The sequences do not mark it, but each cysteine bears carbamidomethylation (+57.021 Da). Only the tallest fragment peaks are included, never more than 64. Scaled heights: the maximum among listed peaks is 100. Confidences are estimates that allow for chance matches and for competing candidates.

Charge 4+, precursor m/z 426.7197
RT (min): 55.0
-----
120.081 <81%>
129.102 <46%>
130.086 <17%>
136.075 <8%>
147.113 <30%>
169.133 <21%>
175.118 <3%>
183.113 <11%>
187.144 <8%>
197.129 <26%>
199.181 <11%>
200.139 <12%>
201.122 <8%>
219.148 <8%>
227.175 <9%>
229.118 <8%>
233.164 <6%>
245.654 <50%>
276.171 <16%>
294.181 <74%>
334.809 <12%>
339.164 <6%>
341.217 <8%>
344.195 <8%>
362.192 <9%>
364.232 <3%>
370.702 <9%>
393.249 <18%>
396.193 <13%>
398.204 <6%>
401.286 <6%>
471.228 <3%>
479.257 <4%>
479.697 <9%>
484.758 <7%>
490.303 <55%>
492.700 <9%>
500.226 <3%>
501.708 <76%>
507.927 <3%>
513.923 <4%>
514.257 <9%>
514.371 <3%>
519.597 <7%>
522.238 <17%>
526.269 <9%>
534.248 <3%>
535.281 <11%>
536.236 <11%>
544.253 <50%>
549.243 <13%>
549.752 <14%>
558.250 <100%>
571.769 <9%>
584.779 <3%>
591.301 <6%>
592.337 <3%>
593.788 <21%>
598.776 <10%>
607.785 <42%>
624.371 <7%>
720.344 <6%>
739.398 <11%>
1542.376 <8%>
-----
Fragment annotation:
147.113: y1
294.181: y2
393.249: y3
197.129: y3(2+)
490.303: y4
245.654: y4(2+)
484.758: y8(2+)
535.281: y9(2+)
519.597: y13(3+)
276.171: b2
501.708: b8(2+)
558.250: b9(2+)
607.785: b10(2+)
129.102: y1-H2O
130.086: y1-NH3
492.700: b8-H2O(2+)
549.243: b9-H2O(2+)
598.776: b10-H2O(2+)
344.195: PVF internal
120.081: immonium F
Putative IDs:
#1 FKEETTIDLVPVFK plus a calcium ion in place of two protons (+37.947 Da), site not determined (prob. 90%)
Source protein: Serpin domain-containing protein (PSYICH_LOCUS5974, A0A9P0CSX8)
Position in protein: 287-300
Organism: Psylliodes chrysocephalus
Measured neutral mass: 1702.850 Da

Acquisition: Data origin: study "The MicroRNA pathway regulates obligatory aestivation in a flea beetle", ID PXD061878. This one is from Psylliodes chrysocephalus. Digested with trypsin. Instrument: Q Exactive (fragmentation by HCD).